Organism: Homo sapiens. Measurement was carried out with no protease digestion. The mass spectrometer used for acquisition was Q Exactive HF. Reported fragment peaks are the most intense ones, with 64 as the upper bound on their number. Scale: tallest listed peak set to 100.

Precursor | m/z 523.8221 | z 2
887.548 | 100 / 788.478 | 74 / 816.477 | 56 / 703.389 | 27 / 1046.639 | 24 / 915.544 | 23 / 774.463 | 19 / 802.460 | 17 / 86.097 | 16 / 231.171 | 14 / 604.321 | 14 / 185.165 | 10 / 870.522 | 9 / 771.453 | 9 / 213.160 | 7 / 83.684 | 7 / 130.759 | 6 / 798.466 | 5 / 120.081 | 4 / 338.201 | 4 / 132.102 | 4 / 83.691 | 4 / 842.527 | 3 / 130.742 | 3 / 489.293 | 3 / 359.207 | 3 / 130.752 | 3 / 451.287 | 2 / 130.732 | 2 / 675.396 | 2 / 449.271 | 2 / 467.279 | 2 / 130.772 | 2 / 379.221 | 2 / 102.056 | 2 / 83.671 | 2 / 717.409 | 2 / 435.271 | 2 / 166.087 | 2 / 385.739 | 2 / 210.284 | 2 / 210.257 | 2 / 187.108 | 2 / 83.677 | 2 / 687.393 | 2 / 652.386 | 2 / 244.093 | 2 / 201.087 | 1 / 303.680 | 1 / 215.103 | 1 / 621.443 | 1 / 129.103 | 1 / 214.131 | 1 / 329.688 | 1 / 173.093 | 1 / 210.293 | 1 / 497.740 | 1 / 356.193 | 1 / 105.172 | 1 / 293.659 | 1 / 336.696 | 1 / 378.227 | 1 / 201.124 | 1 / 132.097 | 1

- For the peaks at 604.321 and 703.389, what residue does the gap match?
  The residue mass of valine (V) is 99.068, which matches the gap of 99.068.

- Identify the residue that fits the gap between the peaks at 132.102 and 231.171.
  That is a gap of 99.069, so it matches valine (V) (residue mass 99.068).

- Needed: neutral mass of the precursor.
  Multiplying (m/z − 1.00728) by 2 gives a neutral mass of 1045.630 Da.

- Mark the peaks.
  86.097 (Imm-L/I); 120.081 (Imm-F); 132.102 (y1); 213.160 (y2-H2O); 214.131 (b2); 231.171 (y2); 293.659 (b5-H2O 2+); 449.271 (b8-H2O 2+); 489.293 (b4); 604.321 (b5); 675.396 (a6); 703.389 (b6); 788.478 (a7); 798.466 (b7-H2O); 816.477 (b7); 887.548 (a8); 915.544 (b8); 1046.639 (prec)

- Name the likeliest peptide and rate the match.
  GRFKDVLVL - 99%

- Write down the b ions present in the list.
  b2, b4, b5, b6, b7 and b8.

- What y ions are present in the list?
  y1 and y2.

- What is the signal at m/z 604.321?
  The ion b5 gives the peak at m/z 604.321; it corresponds to the first 5 residues (GRFKD), charge 1+.

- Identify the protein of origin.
  Rho guanine nucleotide exchange factor 2 (ARHGEF2, Q92974), residues 486 to 494.